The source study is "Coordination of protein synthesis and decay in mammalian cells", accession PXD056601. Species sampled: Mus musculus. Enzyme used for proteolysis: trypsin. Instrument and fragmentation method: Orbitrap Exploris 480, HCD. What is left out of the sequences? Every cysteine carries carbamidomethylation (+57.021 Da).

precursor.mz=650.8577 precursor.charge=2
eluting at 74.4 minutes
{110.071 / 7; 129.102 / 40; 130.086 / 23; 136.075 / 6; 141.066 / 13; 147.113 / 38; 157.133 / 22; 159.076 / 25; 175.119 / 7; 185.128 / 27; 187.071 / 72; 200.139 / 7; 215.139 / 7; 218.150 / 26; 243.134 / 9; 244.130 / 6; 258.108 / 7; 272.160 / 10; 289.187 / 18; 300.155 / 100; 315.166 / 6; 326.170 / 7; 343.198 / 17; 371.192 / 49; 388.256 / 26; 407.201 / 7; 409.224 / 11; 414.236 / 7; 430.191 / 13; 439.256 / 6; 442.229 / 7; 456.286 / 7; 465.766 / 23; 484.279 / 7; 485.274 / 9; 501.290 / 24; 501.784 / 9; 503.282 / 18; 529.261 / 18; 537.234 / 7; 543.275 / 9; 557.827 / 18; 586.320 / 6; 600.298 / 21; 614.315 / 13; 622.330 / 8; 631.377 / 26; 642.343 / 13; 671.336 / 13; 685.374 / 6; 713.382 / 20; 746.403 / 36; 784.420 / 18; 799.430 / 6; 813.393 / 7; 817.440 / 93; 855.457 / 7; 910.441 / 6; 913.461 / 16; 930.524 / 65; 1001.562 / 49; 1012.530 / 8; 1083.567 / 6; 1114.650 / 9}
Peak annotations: b3 at 300.16, y8 at 817.44, b2 at 187.07, y9 at 930.52, y10 at 1001.56, b4 at 371.19, y1-H2O at 129.10, y1 at 147.11, y7 at 746.40, int(LA) at 185.13, y2 at 218.15, y6 at 631.38, y4 at 388.26, a2 at 159.08, y10²⁺ at 501.29, y1-NH3 at 130.09, y9²⁺ at 465.77, int(LA-CO) at 157.13, y3 at 289.19, y5 at 503.28, y11²⁺ at 557.83, a4 at 343.20, b9 at 913.46, int(ADKD) at 430.19, precursor-NH3²⁺ at 642.34, y8²⁺ at 409.22, a3 at 272.16, y5-H2O at 485.27, int(EL) at 243.13, y11 at 1114.65, b10 at 1012.53, b5 at 484.28, y2-H2O at 200.14, int(EL-CO) at 215.14, int(KDVA) at 414.24, int(DK) at 244.13, b11 at 1083.57, y8-H2O at 799.43, int(ADK) at 315.17
Interpretation: GELALADKDVAAK
ID confidence: almost certain
Modifications: none | Elemental formula: C56H97N15O20 | Calculated monoisotopic mass: 1299.7034 Da | Mass error: -2.0 ppm | Explained intensity: 80% | Protein match: AHNAK nucleoprotein 2 (Ahnak2, A0A7N9VR94) | Taxon: Mus musculus | Observed mass: 1299.701 Da | Termini: one end was not made by the enzyme